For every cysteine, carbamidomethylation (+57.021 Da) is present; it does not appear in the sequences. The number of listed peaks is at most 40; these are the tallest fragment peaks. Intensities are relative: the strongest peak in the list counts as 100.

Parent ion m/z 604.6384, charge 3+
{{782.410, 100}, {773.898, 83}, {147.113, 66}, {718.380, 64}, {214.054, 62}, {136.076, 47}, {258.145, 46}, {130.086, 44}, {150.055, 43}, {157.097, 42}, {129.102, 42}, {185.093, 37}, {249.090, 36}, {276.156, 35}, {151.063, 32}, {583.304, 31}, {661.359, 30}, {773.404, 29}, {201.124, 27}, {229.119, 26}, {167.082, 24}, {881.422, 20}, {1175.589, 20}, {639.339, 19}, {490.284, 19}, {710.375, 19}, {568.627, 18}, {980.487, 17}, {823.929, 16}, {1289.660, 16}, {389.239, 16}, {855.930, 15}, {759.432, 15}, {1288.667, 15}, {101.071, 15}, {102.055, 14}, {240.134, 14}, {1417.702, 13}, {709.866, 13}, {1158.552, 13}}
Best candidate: TM(+15.99)QNLNDRLASYLEK
Probability: 0.99
Calculated monoisotopic mass: 1810.8883 Da; Mass error: +2.8 ppm; Residues the ladder does not order: L5-D7, R8-L9, S11-Y12
Annotation: 147.11 = y1 | 276.16 = y2 | 389.24 = y3 | 639.34 = y5 | 710.38 = y6 | 490.28 = y8++ | 661.36 = y11++ | 718.38 = y12++ | 782.41 = y13++ | 855.93 = y14++ | 249.09 = b2 | 129.10 = y1-H2O | 130.09 = y1-NH3 | 258.15 = y2-H2O | 709.87 = y12-NH3++ | 773.40 = y13-H2O++ | 773.90 = y13-NH3++ | 823.93 = y14-CH4SO++ | 185.09 = b2-CH4SO | 583.30 = prec-CH4SO+++ | 101.07 = imm Q | 102.06 = imm E | 136.08 = imm Y

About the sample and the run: The sample derives from Homo sapiens. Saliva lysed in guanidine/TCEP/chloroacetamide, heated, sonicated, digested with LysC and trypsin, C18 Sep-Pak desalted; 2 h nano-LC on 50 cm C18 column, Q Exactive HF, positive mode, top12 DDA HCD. Conditions of this sample: material: stimulated saliva; extract: LysC and trypsin digest; method: nano-LC C18 reversed phase, Q Exactive HF, top12 DDA HCD. Fragmentation used: HCD.